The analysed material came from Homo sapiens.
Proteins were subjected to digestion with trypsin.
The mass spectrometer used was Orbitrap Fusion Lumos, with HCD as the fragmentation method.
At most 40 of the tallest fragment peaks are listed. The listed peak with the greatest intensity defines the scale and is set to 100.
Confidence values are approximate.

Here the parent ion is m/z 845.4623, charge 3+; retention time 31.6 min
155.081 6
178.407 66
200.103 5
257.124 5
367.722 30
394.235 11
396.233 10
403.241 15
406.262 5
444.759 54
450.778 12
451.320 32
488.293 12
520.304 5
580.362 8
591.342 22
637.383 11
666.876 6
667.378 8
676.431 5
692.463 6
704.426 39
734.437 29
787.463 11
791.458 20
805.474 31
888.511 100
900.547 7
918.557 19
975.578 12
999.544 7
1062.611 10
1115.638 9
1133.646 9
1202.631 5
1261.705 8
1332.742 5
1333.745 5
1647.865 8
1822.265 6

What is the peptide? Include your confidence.
[TMTpro]-TNAITLGSAQAGQEPGPGEK[TMTpro] (confidence 99%)

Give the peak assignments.
y6 at 888.511, y6^2 at 444.759, b4 at 704.426, y1 at 451.320, b5 at 805.474, y4^2 at 367.722, y4 at 734.437, b3 at 591.342, y5 at 791.458, b6 at 918.557, b7 at 975.578, b5-H2O at 787.463, y3 at 637.383, y5^2 at 396.233, b8 at 1062.611, b9 at 1133.646, b9-H2O at 1115.638, b10 at 1261.705, y2 at 580.362, b6-H2O at 900.547, y7-H2O at 999.544, internal-PG at 155.081, b11+i at 1333.745, y9 at 1202.631, b2 at 520.304, b11 at 1332.742, internal-AQ at 200.103, internal-QAG at 257.124, b1 at 406.262, a4 at 676.431

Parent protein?
Ras-related protein Rab-25 (RAB25, P57735), residues 187 to 206.

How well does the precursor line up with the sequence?
Error +0.7 ppm vs. calculated m/z 845.4617.

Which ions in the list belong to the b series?
b1, b2, b3, b4, b5, b6, b7, b8, b9, b10 and b11.